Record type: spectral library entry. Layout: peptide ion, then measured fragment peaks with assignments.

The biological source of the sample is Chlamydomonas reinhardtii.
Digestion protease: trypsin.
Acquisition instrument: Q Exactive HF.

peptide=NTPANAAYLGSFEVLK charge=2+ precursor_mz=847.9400
120.08 <2> Imm-F
136.08 <1> Imm-Y
141.10 <3> internal PA-CO
143.08 <2> internal AA
147.11 <3> y1
169.10 <5> internal PA
171.08 <5>
175.12 <1>
186.09 <3> internal AN
188.10 <6> a2
210.02 <4>
216.10 <5> b2
235.11 <2> internal AY
257.13 <2>
260.20 <5> y2
274.12 <1>
277.12 <2>
283.14 <21> internal PAN
295.10 <2>
304.81 <1>
319.20 <1>
326.18 <3>
354.18 <15> internal PANA
359.26 <6> y3
380.19 <3>
397.22 <3>
399.26 <2>
408.19 <5>
421.17 <4> internal GSFE
425.22 <9> internal PANAA
488.31 <5> y4
491.22 <3>
520.24 <4>
534.26 <3>
552.24 <8> b6-NH3
571.25 <6>
588.28 <5> internal PANAAY
588.63 <4>
635.37 <5> y5
732.35 <5>
776.82 <12>
778.80 <49>
779.43 <77> y7
780.77 <20>
794.83 <74>
796.38 <9>
796.80 <29>
799.79 <8>
812.84 <44>
830.83 <10>
892.51 <60> y8
1055.57 <100> y9
1126.61 <88> y10
1166.50 <12>
1197.65 <26> y11
1311.69 <20> y12
1382.71 <25> y13
Confidence: almost certain, 99%

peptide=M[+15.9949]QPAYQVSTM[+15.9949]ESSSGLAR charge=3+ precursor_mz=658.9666
101.07 <1> Imm-Q
129.10 <2>
136.08 <4> Imm-Y
165.07 <6>
169.10 <3> internal PA
175.12 <6> y1
178.05 <4>
195.08 <1>
210.02 <17>
211.01 <1>
221.13 <1>
246.16 <2> y2
249.09 <2> internal TM[+15.9949]
259.07 <2> b2-NH3
276.10 <9> b2
292.13 <3> internal YQ
312.19 <3>
332.16 <3> internal PAY
349.19 <3>
368.16 <4>
383.23 <2>
415.19 <3>
416.26 <5> y4
432.22 <2>
444.19 <14> b4
448.97 <2>
460.22 <20> internal QPAY
477.23 <1>
503.29 <13> y5
531.29 <1>
543.26 <2>
549.26 <1>
553.25 <2>
559.29 <11> internal PAYQV
567.31 <3>
571.25 <1>
579.25 <2>
590.33 <27> y6
594.34 <100>
598.36 <4>
607.25 <22> b5
616.36 <10>
624.28 <12>
627.30 <3>
641.32 <18>
645.33 <4>
650.35 <2>
671.31 <3> b6-CH4SO
677.36 <64> y7
732.38 <3>
735.31 <35> b6
770.38 <3> b7-CH4SO
788.38 <7> y8-H2O
806.40 <75> y8
834.38 <8> b7
862.40 <4>
889.43 <37> y9-CH4SO
953.44 <23> y9
990.48 <26> y10-CH4SO
1041.49 <26>
1059.51 <11>
1077.51 <53> y11-CH4SO
1105.50 <13> b10-CH4SO
1141.52 <19> y11
Confidence: almost certain, 99%

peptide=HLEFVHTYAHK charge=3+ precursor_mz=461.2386
102.06 <3> Imm-E
110.07 <19> Imm-H
120.08 <8> Imm-F
129.10 <10> y1-H2O
130.09 <4> y1-NH3
136.08 <9> Imm-Y
147.11 <4> y1
160.04 <3>
167.06 <5>
175.12 <15>
178.05 <8>
189.09 <3>
210.03 <29>
217.08 <6>
225.04 <9>
230.14 <3>
239.09 <11>
251.15 <9> b2
261.97 <44>
268.00 <5>
284.17 <3> y2
288.20 <5>
299.06 <10>
318.99 <43>
319.17 <3>
329.16 <5>
346.99 <3>
359.19 <15>
362.18 <3> b3-H2O
380.19 <7> b3
411.20 <3>
414.70 <4>
417.25 <4>
423.71 <11>
432.72 <7> b7(2+)
434.23 <3>
442.26 <9>
445.22 <3>
451.24 <3>
459.04 <29>
459.28 <29>
467.22 <100>
473.21 <5>
479.25 <3>
491.25 <3>
498.26 <6>
507.75 <15>
516.76 <80>
527.26 <16> b4
537.22 <14>
543.24 <4>
545.27 <4>
547.30 <5>
549.77 <5> b9(2+)
561.28 <5>
571.28 <4>
584.27 <6>
598.33 <5>
601.30 <4> y5-H2O
619.32 <5> y5
626.33 <12> b5
694.33 <17>
700.34 <16>
759.34 <9>
Confidence: almost certain, 99%

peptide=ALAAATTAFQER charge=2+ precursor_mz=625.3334
110.07 <2>
120.08 <3> Imm-F
123.08 <2>
127.09 <1>
129.10 <7>
130.09 <2>
136.08 <3>
147.11 <3>
155.08 <1>
157.13 <7> a2
160.04 <3>
169.10 <2>
175.12 <6> y1
178.05 <17>
185.13 <10> b2
193.00 <2>
206.03 <4>
210.03 <59>
211.14 <1>
212.02 <3>
215.14 <2>
232.01 <7>
234.00 <2>
239.10 <5>
240.13 <2>
254.15 <1>
256.17 <13> b3
282.18 <2>
295.10 <4>
299.06 <3>
304.79 <3>
323.15 <24>
325.16 <4>
327.20 <7> b4
336.00 <12>
353.16 <2>
368.01 <5>
369.99 <14>
397.21 <6>
401.96 <4>
447.23 <3>
458.24 <4>
462.56 <3>
493.27 <3>
515.26 <7>
532.25 <4>
552.30 <5>
559.32 <30>
579.02 <65>
579.29 <21> y4
585.79 <8>
589.28 <5>
596.34 <7>
605.83 <23>
606.83 <35>
608.33 <9>
615.31 <16>
647.35 <8>
650.32 <17> y5
751.37 <42> y6
852.42 <100> y7
923.46 <90> y8
994.49 <70> y9
1065.53 <74> y10
Confidence: almost certain, 99%